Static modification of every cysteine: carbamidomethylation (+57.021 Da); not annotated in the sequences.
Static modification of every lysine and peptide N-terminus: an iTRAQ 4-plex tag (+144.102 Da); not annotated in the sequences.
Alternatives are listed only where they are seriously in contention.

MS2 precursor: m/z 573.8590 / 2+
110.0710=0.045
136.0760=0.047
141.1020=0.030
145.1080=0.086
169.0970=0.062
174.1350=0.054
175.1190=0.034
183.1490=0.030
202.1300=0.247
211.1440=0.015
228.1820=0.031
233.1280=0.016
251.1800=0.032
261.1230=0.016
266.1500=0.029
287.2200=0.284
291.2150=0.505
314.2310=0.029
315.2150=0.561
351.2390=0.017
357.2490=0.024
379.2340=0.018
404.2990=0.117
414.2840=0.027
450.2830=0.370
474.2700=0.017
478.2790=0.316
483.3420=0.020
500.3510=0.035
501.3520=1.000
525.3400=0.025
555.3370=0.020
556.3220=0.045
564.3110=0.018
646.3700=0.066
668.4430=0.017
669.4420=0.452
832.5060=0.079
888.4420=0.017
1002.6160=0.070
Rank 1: GLYPAPLK (prob. 0.99)
Modifications: only the fixed ones
Elemental formula: C50[13C]6H91N11[15N]2O12
Calculated monoisotopic mass: 1145.7052 Da
Error: -1.5 ppm
Explained intensity: 90%
Protein match: Trifunctional enzyme subunit alpha, mitochondrial (Hadha, Q8BMS1)
Organism: Mus musculus
Observed mass: 1145.703 Da
Ion assignments:
291.2150 y1+
404.2990 y2+
501.3520 y3+
669.4420 y5+
832.5060 y6+
202.1300 b1+
315.2150 b2+
478.2790 b3+
646.3700 b5+
483.3420 y3-H2O+
174.1350 a1+
287.2200 a2+
450.2830 a3+
141.1020 int. PA-CO
169.0970 int. PA
183.1490 int. PL-CO
211.1440 int. PL
233.1280 int. YP-CO
261.1230 int. YP
266.1500 int. PAP
379.2340 int. PAPL
136.0760 Y immonium
145.1080 cleaved tag

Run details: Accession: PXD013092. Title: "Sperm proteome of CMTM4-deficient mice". The sample was taken from Mus musculus. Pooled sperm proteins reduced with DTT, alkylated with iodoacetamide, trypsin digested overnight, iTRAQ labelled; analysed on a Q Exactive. Experimental condition: material: sperm; itraq mix: Cmtm4 knockout and wild type. Digest: trypsin. The peptides were measured on Q Exactive.